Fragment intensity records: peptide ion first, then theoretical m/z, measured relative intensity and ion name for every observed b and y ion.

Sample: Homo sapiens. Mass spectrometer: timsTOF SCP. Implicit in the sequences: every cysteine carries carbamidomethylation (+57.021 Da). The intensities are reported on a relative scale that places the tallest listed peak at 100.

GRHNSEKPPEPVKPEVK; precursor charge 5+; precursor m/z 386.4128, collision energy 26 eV
1) 472.277; 100 <y4>
2) 453.731; 83 <b8(2+)>
3) 375.224; 71 <y3>
4) 681.306; 70 <b6>
5) 600.372; 69 <y5>
6) 465.232; 68 <b4>
7) 615.305; 50 <b11(2+)>
8) 796.493; 47 <y7>
9) 341.157; 47 <b6(2+)>
10) 809.401; 46 <b7>
11) 405.204; 41 <b7(2+)>
12) 398.750; 40 <y7(2+)>
13) 276.635; 38 <b5(2+)>
14) 502.257; 37 <b9(2+)>
15) 233.119; 37 <b4(2+)>
16) 236.642; 37 <y4(2+)>
17) 351.189; 35 <b3>
18) 624.372; 35 <y11(2+)>
19) 552.264; 34 <b5>
20) 560.324; 30 <y10(2+)>
21) 566.778; 29 <b10(2+)>
22) 906.454; 29 <b8>
23) 214.130; 29 <b2>
24) 511.798; 28 <y9(2+)>
25) 246.181; 26 <y2>
26) 925.535; 21 <y8>
27) 699.440; 11 <y6>
28) 1022.588; 8 <y9>

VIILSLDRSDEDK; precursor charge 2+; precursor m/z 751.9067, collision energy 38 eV
1) 1064.485; 100 <y9>
2) 391.182; 90 <y3>
3) 1112.631; 80 <b10>
4) 439.328; 75 <b4>
5) 977.453; 73 <y8>
6) 864.369; 69 <y7>
7) 326.244; 61 <b3>
8) 749.342; 54 <y6>
9) 754.471; 42 <b7>
10) 526.360; 32 <b5>

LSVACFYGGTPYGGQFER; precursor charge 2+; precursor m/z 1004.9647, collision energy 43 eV
1) 636.310; 100 <y5>
2) 1111.517; 99 <y10>
3) 1168.538; 83 <y11>
4) 531.260; 73 <b5>
5) 898.413; 69 <b8>
6) 693.331; 60 <y6>
7) 304.162; 56 <y2>
8) 953.448; 55 <y8>
9) 371.229; 43 <b4>
10) 841.391; 42 <b7>
11) 579.289; 38 <y4>
12) 451.230; 34 <y3>
13) 1056.482; 34 <b10>
14) 955.434; 32 <b9>
15) 678.328; 29 <b6>
16) 856.395; 29 <y7>
17) 1331.601; 24 <y12>
18) 1054.495; 22 <y9>

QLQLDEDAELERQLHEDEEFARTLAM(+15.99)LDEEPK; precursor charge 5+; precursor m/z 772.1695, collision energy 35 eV
1) 720.852; 100 <b12(2+)>
2) 730.362; 58 <y6>
3) 370.208; 55 <b3>
4) 1088.497; 48 <y18(2+)>
5) 502.251; 47 <y4>
6) 617.278; 44 <y5>
7) 841.423; 44 <b14(2+)>
8) 244.166; 31 <y2>

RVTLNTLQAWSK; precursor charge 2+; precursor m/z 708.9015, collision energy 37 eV
1) 584.352; 100 <b5>
2) 798.483; 80 <b7>
3) 491.261; 75 <y4>
4) 619.320; 69 <y5>
5) 997.579; 68 <b9>
6) 926.542; 61 <b8>
7) 234.145; 9 <y2>

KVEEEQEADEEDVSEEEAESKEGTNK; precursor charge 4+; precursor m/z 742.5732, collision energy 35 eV
1) 826.368; 100 <y15(2+)>
2) 719.321; 91 <y13(2+)>
3) 436.703; 72 <b7(2+)>
4) 963.474; 67 <y9>
5) 743.357; 65 <b6>
6) 1012.924; 53 <y18(2+)>
7) 768.855; 48 <y14(2+)>
8) 1048.443; 46 <y19(2+)>
9) 419.225; 39 <y4>
10) 872.400; 36 <b7>
11) 763.394; 30 <y7>
12) 615.298; 29 <b5>

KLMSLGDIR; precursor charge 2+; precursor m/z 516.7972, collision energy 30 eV
1) 460.251; 100 <y4>
2) 460.259; 50 <b4>
3) 904.492; 30 <y8>
4) 745.391; 27 <b7>
5) 573.336; 25 <y5>
6) 858.475; 22 <b8>
7) 660.367; 18 <y6>
8) 791.408; 12 <y7>